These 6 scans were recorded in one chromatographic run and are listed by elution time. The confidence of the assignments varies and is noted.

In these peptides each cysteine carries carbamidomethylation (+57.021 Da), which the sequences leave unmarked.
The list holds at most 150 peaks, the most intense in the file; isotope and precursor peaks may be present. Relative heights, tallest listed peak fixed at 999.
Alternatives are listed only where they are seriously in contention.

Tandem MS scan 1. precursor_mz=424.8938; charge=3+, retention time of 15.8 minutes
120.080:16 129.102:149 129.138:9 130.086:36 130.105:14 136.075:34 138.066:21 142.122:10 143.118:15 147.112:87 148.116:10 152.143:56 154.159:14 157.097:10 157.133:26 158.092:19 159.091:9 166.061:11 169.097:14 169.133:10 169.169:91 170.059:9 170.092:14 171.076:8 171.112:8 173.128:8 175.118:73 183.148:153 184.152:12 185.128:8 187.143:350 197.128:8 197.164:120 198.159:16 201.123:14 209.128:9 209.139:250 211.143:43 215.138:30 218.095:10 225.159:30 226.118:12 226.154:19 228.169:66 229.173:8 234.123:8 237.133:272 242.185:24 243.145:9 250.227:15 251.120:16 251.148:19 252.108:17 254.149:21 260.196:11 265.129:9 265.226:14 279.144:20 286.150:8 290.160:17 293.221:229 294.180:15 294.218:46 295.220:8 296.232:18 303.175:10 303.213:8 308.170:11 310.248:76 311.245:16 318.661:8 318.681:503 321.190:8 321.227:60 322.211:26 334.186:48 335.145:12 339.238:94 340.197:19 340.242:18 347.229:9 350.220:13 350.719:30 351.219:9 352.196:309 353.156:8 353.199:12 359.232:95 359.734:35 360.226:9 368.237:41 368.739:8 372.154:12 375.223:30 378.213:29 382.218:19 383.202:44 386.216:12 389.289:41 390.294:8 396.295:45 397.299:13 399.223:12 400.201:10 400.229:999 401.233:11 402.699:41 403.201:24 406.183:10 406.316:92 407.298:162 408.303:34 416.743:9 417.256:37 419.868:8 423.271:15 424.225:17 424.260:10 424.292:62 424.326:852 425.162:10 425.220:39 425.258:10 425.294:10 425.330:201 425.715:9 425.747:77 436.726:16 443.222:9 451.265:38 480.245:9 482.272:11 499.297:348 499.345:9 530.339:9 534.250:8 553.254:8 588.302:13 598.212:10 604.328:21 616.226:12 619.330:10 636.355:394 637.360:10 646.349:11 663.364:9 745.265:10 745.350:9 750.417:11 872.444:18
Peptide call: not identified
Precursor neutral mass: 1271.660 Da

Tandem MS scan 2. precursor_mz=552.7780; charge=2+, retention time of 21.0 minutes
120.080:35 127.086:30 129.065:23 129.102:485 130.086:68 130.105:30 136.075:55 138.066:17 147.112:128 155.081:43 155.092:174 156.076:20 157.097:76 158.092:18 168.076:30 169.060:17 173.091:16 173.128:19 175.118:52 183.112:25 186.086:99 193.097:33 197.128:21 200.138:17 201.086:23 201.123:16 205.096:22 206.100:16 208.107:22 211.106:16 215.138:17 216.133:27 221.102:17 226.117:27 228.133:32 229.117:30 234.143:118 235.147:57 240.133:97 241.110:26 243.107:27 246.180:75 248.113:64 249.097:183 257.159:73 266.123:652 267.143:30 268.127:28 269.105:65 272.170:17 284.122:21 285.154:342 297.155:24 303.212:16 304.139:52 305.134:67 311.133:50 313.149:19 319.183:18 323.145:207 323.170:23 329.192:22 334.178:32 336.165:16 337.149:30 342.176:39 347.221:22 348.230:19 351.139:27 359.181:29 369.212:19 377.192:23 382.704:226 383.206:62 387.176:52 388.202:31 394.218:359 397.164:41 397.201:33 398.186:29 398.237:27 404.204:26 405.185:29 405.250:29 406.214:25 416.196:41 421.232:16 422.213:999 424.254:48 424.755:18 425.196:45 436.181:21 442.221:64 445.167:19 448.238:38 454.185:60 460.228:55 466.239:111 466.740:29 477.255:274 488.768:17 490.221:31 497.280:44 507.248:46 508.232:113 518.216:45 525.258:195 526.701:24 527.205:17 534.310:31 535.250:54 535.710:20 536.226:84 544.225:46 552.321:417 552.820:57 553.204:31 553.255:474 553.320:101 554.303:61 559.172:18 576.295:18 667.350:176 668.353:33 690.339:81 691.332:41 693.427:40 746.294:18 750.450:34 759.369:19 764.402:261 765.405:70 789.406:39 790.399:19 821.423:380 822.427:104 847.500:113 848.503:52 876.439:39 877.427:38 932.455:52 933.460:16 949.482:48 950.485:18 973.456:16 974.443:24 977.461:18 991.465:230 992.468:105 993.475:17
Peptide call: IN[Deamidated]SVNQSDVK
Est. probability: 0.90
Next best: none close
Calculated monoisotopic mass: 1103.5459 Da
Precursor neutral mass: 1103.541 Da
What each peak is: 147.11 -> y1 +K, 246.18 -> y2 +V, 448.24 -> y4 +SD, 576.30 -> y5 +Q, 690.34 -> y6 +N, 789.41 -> y7 +V, 876.44 -> y8 +S, 991.47 -> y9 +N[Deamidated], 229.12 -> b2 +IN[Deamidated], 129.10 -> y1-H2O, 130.09 -> y1-NH3, 973.46 -> y9-H2O, 974.44 -> y9-NH3, 211.11 -> b2-H2O, 398.19 -> b4-NH3, 201.12 -> a2, 130.11 -> y1-H2O 13C, 992.47 -> y9 13C, 993.48 -> y9 13C2

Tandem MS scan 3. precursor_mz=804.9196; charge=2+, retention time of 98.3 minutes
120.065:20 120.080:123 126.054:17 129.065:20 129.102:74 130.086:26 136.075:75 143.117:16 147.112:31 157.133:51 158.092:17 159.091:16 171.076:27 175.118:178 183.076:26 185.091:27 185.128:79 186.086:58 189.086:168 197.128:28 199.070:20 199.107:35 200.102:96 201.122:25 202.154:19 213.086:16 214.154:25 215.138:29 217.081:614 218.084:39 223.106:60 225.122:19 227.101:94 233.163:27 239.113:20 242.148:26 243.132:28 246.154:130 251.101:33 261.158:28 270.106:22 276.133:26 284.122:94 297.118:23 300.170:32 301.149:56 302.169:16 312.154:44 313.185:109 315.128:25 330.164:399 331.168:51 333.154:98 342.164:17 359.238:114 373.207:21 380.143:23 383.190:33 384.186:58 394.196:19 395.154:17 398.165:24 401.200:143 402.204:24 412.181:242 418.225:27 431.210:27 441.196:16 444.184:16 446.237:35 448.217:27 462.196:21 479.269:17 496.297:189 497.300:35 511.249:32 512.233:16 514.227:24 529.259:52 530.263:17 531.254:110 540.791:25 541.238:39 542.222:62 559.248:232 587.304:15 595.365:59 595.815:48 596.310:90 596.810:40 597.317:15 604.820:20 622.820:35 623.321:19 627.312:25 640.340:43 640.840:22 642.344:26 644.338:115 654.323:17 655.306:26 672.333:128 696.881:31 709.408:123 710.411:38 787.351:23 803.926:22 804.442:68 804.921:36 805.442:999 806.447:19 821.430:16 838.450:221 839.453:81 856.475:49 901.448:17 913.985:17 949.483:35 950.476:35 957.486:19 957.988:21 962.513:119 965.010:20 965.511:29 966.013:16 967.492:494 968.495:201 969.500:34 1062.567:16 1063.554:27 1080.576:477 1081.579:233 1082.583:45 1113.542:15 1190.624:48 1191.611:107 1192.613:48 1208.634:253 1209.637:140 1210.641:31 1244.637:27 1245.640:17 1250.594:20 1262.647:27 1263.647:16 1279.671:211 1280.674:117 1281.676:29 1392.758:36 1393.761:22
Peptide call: SELAQLEENVHLAR
Est. probability: 0.99
Next best: none close
Calculated monoisotopic mass: 1607.8267 Da
Precursor neutral mass: 1607.825 Da
What each peak is: 175.12 -> y1 +R, 246.15 -> y2 +A, 359.24 -> y3 +L, 496.30 -> y4 +H, 595.37 -> y5 +V, 709.41 -> y6 +N, 838.45 -> y7 +E, 967.49 -> y8 +E, 1080.58 -> y9 +L, 540.79 -> y9^2, 1208.63 -> y10 +Q, 604.82 -> y10^2, 1279.67 -> y11 +A, 640.34 -> y11^2, 1392.76 -> y12 +L, 696.88 -> y12^2, 217.08 -> b2 +SE, 330.16 -> b3 +L, 401.20 -> b4 +A, 529.26 -> b5 +Q, 642.34 -> b6 +L, 1113.54 -> b10, 1250.59 -> b11 +H, 158.09 -> y1-NH3, 479.27 -> y4-NH3, 821.43 -> y7-NH3, 949.48 -> y8-H2O, 1062.57 -> y9-H2O, 1063.55 -> y9-NH3, 1190.62 -> y10-H2O, 1191.61 -> y10-NH3, 595.82 -> y10-H2O^2, 596.31 -> y10-NH3^2, 1262.65 -> y11-NH3, 199.07 -> b2-H2O, 312.15 -> b3-H2O, 383.19 -> b4-H2O, 511.25 -> b5-H2O, 512.23 -> b5-NH3, 189.09 -> a2, 302.17 -> a3, 373.21 -> a4, 804.92 -> precursor^2, 157.13 -> internal-LA-CO, 185.13 -> internal-LA, 200.10 -> internal-AQ, 214.15 -> internal-QL-CO, 215.14 -> internal-EL-CO, 225.12 -> internal-EL-H2O, 242.15 -> internal-QL, 243.13 -> internal-EL, 313.19 -> internal-LAQ, 218.08 -> b2 13C, 331.17 -> b3 13C, 402.20 -> b4 13C, 497.30 -> y4 13C, 530.26 -> b5 13C, 596.81 -> y10-NH3^2 13C, 597.32 -> y10-NH3^2 13C2, 640.84 -> y11^2 13C, 710.41 -> y6 13C, 839.45 -> y7 13C, 968.50 -> y8 13C, 969.50 -> y8 13C2, 1081.58 -> y9 13C, 1082.58 -> y9 13C2, 1192.61 -> y10-NH3 13C, 1209.64 -> y10 13C, 1210.64 -> y10 13C2, 1263.65 -> y11-NH3 13C, 1280.67 -> y11 13C, 1281.68 -> y11 13C2, 1393.76 -> y12 13C

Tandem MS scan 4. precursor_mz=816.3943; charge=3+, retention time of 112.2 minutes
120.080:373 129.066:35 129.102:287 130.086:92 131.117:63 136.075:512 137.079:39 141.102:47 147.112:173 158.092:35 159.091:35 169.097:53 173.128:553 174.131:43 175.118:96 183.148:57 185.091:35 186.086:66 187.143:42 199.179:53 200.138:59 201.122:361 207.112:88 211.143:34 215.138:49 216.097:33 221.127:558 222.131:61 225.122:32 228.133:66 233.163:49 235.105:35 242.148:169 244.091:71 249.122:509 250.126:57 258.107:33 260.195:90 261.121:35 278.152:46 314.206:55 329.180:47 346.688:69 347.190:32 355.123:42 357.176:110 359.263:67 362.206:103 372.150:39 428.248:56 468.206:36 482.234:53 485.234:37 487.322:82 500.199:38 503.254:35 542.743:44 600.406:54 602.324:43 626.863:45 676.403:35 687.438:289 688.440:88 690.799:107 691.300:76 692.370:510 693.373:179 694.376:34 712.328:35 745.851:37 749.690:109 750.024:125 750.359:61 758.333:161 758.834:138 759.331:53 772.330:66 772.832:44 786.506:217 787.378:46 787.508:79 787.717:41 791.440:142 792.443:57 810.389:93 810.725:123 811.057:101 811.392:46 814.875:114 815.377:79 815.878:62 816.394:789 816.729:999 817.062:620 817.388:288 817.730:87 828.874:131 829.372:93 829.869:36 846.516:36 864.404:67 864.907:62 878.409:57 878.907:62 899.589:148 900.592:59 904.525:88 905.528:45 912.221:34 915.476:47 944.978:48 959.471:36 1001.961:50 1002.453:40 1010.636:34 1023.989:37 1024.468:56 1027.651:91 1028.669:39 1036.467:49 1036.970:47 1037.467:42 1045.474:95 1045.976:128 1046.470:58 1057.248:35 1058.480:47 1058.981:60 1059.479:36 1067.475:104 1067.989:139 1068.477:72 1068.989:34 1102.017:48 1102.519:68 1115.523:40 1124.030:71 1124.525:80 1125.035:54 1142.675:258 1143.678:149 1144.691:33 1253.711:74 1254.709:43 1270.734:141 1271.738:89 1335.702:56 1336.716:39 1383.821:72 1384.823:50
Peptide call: SLLSGEETGSLPGNYLVPIYSGR, carrying a calcium ion in place of two protons (+37.947 Da) at an undetermined site
Est. probability: 0.40
Next best: none close
Precursor neutral mass: 2446.161 Da
What each peak is: 175.12 -> y1 +R, 482.23 -> y4 +YSG, 692.37 -> y6 +PI, 346.69 -> y6^2, 791.44 -> y7 +V, 904.53 -> y8 +L, 1335.70 -> y12, 1124.03 -> y21^2, 749.69 -> y21^3, 787.38 -> y22^3 +L, 201.12 -> b2 +SL, 314.21 -> b3 +L, 158.09 -> y1-NH3, 1058.48 -> y20-H2O^2, 1115.52 -> y21-NH3^2, 173.13 -> a2, 810.39 -> precursor-H2O^3, 816.39 -> precursor^3, 136.08 -> immonium Y, 137.08 -> immonium Y 13C, 174.13 -> a2 13C, 347.19 -> y6^2 13C, 693.37 -> y6 13C, 694.38 -> y6 13C2, 750.02 -> y21^3 13C, 750.36 -> y21^3 13C2, 787.72 -> y22^3 13C, 792.44 -> y7 13C, 810.73 -> precursor-H2O^3 13C, 811.06 -> precursor-H2O^3 13C2, 811.39 -> precursor-H2O^3 13C3, 816.73 -> precursor^3 13C, 817.06 -> precursor^3 13C2, 905.53 -> y8 13C, 1058.98 -> y20-H2O^2 13C, 1059.48 -> y20-H2O^2 13C2, 1124.53 -> y21^2 13C, 1125.04 -> y21^2 13C2, 1336.72 -> y12 13C

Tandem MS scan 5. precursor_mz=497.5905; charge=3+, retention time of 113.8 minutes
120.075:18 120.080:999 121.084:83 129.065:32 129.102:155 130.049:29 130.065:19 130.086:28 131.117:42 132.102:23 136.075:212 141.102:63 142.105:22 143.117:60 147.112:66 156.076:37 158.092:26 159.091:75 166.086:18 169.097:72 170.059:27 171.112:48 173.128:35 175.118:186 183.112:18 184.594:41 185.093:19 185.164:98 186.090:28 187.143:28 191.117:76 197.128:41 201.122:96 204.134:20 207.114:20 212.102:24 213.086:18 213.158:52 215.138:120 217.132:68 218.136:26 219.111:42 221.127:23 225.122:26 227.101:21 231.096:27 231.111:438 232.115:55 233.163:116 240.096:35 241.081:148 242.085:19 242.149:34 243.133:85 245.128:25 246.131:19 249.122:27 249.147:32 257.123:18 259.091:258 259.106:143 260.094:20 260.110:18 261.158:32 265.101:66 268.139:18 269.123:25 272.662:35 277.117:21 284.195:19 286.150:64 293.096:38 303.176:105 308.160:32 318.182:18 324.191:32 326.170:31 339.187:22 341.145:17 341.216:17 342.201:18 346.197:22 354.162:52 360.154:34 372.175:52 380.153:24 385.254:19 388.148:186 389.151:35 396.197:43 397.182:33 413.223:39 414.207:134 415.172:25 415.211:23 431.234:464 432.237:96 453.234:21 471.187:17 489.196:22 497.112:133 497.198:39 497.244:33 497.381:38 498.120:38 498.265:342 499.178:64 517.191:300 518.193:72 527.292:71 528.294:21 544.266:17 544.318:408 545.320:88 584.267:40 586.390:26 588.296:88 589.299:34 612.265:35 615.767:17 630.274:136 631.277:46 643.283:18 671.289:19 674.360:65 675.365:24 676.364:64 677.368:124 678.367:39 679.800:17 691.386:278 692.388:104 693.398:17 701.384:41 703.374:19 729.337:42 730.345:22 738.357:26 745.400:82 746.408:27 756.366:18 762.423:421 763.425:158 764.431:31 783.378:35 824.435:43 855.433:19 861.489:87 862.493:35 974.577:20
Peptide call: EFEE[Dehydrated]LVAFIQQR
Est. probability: 0.55
Next best: EFE[Dehydrated]ELVAFIQQR (0.35)
Precursor neutral mass: 1489.750 Da
What each peak is (top candidate): 175.12 -> y1 +R, 303.18 -> y2 +Q, 431.23 -> y3 +Q, 544.32 -> y4 +I, 272.66 -> y4^2, 691.39 -> y5 +F, 346.20 -> y5^2, 762.42 -> y6 +A, 861.49 -> y7 +V, 974.58 -> y8 +L, 277.12 -> b2 +EF, 517.19 -> b4 +EE[Dehydrated], 630.27 -> b5 +L, 729.34 -> b6 +V, 158.09 -> y1-NH3, 286.15 -> y2-NH3, 413.22 -> y3-H2O, 414.21 -> y3-NH3, 527.29 -> y4-NH3, 674.36 -> y5-NH3, 745.40 -> y6-NH3, 259.11 -> b2-H2O, 388.15 -> b3-H2O, 612.27 -> b5-H2O, 249.12 -> a2, 489.20 -> a4, 143.12 -> internal-VA-CO, 171.11 -> internal-VA, 185.16 -> internal-LV-CO, 191.12 -> internal-AF-CO, 197.13 -> internal-E[Dehydrated]L-CO, 213.09 -> internal-EE[Dehydrated]-CO, 213.16 -> internal-LV, 219.11 -> internal-AF, 225.12 -> internal-E[Dehydrated]L, 233.16 -> internal-FI-CO, 241.08 -> internal-EE[Dehydrated], 242.15 -> internal-IQ, 257.12 -> internal-QQ, 261.16 -> internal-FI, 284.20 -> internal-LVA, 318.18 -> internal-VAF, 324.19 -> internal-E[Dehydrated]LV, 354.16 -> internal-EE[Dehydrated]L, 453.23 -> internal-EE[Dehydrated]LV, 120.08 -> immonium F, 121.08 -> immonium F 13C, 242.09 -> internal-EE[Dehydrated] 13C, 260.11 -> b2-H2O 13C, 389.15 -> b3-H2O 13C, 415.21 -> y3-NH3 13C, 432.24 -> y3 13C, 518.19 -> b4 13C, 528.29 -> y4-NH3 13C, 545.32 -> y4 13C, 631.28 -> b5 13C, 675.37 -> y5-NH3 13C, 692.39 -> y5 13C, 693.40 -> y5 13C2, 730.35 -> b6 13C, 746.41 -> y6-NH3 13C, 763.43 -> y6 13C, 764.43 -> y6 13C2, 862.49 -> y7 13C

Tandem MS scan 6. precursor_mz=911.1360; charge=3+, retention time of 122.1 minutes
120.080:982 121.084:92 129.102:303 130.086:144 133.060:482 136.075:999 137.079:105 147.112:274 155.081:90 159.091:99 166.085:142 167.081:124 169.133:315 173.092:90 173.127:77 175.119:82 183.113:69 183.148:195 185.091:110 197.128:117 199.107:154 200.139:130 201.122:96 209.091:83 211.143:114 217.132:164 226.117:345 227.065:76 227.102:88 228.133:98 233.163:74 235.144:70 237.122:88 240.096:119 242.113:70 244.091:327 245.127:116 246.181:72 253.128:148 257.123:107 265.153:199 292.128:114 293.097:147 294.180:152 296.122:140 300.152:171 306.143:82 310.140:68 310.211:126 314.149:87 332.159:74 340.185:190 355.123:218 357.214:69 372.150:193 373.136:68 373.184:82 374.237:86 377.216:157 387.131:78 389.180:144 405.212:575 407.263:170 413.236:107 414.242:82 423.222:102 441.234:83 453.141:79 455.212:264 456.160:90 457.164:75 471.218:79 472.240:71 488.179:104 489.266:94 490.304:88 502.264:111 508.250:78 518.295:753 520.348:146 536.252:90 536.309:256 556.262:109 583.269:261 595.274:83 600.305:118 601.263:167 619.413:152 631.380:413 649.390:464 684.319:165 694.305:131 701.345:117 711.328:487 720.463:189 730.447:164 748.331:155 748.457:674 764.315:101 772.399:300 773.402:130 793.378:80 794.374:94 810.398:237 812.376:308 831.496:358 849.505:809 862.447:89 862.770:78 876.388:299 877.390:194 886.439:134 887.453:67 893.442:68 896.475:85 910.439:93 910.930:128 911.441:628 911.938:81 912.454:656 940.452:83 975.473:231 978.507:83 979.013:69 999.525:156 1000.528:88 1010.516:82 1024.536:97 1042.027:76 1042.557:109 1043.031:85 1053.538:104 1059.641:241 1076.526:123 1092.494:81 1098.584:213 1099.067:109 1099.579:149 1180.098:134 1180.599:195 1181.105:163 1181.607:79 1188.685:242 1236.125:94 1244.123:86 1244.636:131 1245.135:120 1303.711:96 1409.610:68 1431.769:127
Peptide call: no peptide assigned
Precursor neutral mass: 2730.386 Da

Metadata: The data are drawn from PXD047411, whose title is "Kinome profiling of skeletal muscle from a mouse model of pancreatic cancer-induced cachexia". The sample was taken from Mus musculus. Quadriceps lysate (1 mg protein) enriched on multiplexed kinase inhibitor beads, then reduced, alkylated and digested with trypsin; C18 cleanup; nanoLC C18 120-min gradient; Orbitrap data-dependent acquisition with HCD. Sample conditions: strain: C57BL/6J; material: quadriceps muscle; extract: multiplexed kinase inhibitor bead enrichment. The digest was prepared with trypsin. MS2 spectra: HCD, acquired on Q Exactive HF.